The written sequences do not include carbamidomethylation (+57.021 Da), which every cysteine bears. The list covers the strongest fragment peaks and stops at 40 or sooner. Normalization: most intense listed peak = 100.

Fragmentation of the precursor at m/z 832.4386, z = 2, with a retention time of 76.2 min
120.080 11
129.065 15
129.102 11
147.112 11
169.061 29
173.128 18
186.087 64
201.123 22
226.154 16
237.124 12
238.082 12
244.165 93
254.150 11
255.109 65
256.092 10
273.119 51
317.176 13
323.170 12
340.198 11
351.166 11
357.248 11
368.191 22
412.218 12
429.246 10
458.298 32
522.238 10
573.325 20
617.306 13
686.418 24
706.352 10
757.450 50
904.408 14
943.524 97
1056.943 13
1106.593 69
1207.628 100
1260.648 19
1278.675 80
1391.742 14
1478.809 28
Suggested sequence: GQSLATYWALDTLPK (confidence 99%)
Matched intensity: 84%
Bonds covered: 13 of 14
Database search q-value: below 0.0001
Protein's organism: Sordaria macrospora
Precursor neutral mass: 1662.863 Da
Order not shown by the fragments: G1-Q2
Fragment ions: y1-H2O at 129.102 | y1 at 147.112 | b2-NH3 at 169.061 | internal SL-CO at 173.128 | b2 at 186.087 | internal SL at 201.123 | y2-H2O at 226.154 | y2 at 244.165 | b3-H2O at 255.109 | b3-NH3 at 256.092 | b3 at 273.119 | y3 at 357.248 | b4-H2O at 368.191 | y4 at 458.298 | internal ATYW at 522.238 | y5 at 573.325 | y6 at 686.418 | y7 at 757.450 | y8 at 943.524 | y9 at 1106.593 | y10 at 1207.628 | y11-H2O at 1260.648 | y11 at 1278.675 | y12 at 1391.742 | y13 at 1478.809

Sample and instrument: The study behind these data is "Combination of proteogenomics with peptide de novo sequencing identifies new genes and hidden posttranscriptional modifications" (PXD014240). Species of origin: Sordaria macrospora. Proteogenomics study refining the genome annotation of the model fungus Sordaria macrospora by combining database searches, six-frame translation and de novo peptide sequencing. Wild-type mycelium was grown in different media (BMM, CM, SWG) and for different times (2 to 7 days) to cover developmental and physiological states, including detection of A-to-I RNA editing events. Recorded for this sample: strain: R19027 (wild type); genotype: wild type; genome: PRJNA391581; material: mycelium; time: 7 days; medium: BMM liquid medium; method: trypsin digestion, pH 8. Proteins were proteolysed with trypsin.